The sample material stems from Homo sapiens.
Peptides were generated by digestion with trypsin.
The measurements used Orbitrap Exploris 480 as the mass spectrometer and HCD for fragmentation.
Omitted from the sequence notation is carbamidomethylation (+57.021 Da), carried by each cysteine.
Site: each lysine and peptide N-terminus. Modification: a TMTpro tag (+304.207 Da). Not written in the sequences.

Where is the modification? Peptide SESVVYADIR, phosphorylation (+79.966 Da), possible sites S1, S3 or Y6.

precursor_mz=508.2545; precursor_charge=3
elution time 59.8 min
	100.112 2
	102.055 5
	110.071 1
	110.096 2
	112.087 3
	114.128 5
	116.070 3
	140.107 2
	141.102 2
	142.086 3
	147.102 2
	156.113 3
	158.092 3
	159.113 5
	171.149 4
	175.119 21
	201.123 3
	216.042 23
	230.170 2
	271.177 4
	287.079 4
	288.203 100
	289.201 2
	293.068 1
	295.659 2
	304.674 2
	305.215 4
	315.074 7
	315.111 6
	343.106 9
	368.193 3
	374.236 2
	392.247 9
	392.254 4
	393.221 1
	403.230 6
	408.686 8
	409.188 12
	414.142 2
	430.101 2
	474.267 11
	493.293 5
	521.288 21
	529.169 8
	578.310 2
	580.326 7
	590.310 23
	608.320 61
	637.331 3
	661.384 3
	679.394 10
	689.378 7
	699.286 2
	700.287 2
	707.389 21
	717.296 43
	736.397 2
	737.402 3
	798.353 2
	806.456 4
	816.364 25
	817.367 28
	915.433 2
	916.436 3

b3 at 608.320, y5 at 717.296 and y6 at 816.364 will fit Y6 but will not fit S3. b3 at 608.320, y5 at 717.296 and y6 at 816.364 can be matched with the modification on Y6, but not with it on S1. The modification is assigned to Y6: SESVVY[Phospho]ADIR.

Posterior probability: 99%
Ions assigned: 102.055 = E immonium, 112.087 = R-NH3 immonium, 158.092 = y1-NH3, 175.119 = y1, 216.042 = Y(ph) immonium, 271.177 = y2-NH3, 287.079 = internal Y[Phospho]A-CO, 288.203 = y2, 305.215 = tag ion, 315.074 = internal Y[Phospho]A, 315.111 = internal VY[Phospho]-CO, 343.106 = internal VY[Phospho], 392.247 = b1, 403.230 = y3, 408.686 = y6++, 414.142 = internal VY[Phospho]A, 430.101 = internal Y[Phospho]AD, 474.267 = y4, 493.293 = a2, 521.288 = b2, 529.169 = internal VY[Phospho]AD, 580.326 = a3, 590.310 = b3-H2O, 608.320 = b3, 679.394 = a4, 689.378 = b4-H2O, 699.286 = y5-H2O, 707.389 = b4, 717.296 = y5, 798.353 = y6-H2O, 806.456 = b5, 816.364 = y6, 915.433 = y7